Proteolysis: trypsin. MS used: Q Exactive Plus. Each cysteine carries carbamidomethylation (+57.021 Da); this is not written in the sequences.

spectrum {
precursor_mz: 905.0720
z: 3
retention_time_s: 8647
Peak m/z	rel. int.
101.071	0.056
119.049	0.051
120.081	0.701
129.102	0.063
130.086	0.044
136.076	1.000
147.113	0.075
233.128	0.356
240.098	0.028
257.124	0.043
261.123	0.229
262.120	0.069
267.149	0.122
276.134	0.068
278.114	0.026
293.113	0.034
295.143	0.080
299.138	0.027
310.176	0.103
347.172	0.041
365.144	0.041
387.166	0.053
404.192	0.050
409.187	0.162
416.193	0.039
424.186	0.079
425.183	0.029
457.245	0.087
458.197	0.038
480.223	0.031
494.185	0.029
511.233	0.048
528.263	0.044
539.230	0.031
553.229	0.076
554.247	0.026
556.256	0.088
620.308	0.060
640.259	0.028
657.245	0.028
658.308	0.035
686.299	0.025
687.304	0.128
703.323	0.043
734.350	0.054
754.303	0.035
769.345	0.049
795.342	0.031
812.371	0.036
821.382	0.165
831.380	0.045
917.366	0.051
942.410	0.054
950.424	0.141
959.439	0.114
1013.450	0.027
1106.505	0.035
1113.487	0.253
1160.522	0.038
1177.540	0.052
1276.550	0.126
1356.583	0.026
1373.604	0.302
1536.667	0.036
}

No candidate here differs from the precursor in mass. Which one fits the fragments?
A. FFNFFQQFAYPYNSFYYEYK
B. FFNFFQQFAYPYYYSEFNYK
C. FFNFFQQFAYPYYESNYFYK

C
Matched ions (b and y): 15 for A, 16 for B and 20 for C.

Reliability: very strong
Peak labels:
147.11 → y1
310.18 → y2
457.25 → y3
620.31 → y4
734.35 → y5
821.38 → y6
950.42 → y7
1113.49 → y8
1276.55 → y9
1373.60 → y10
687.30 → y10++
1536.67 → y11
295.14 → b2
409.19 → b3
556.26 → b4
703.32 → b5
831.38 → b6
959.44 → b7
1106.51 → b8
1177.54 → b9
129.10 → y1-H2O
130.09 → y1-NH3
1356.58 → y10-NH3
539.23 → b4-NH3
686.30 → b5-NH3
942.41 → b7-NH3
1160.52 → b9-NH3
267.15 → a2
528.26 → a4
233.13 → int YP-CO
257.12 → int QQ
261.12 → int YP
262.12 → int FN
276.13 → int FQ
278.11 → int NY
293.11 → int YE
347.17 → int QFA
365.14 → int SNY
404.19 → int FQQ
424.19 → int YPY
425.18 → int NYF
494.19 → int YESN
553.23 → int PYYE
640.26 → int PYYES
754.30 → int PYYESN
101.07 → Q immonium
120.08 → F immonium
136.08 → Y immonium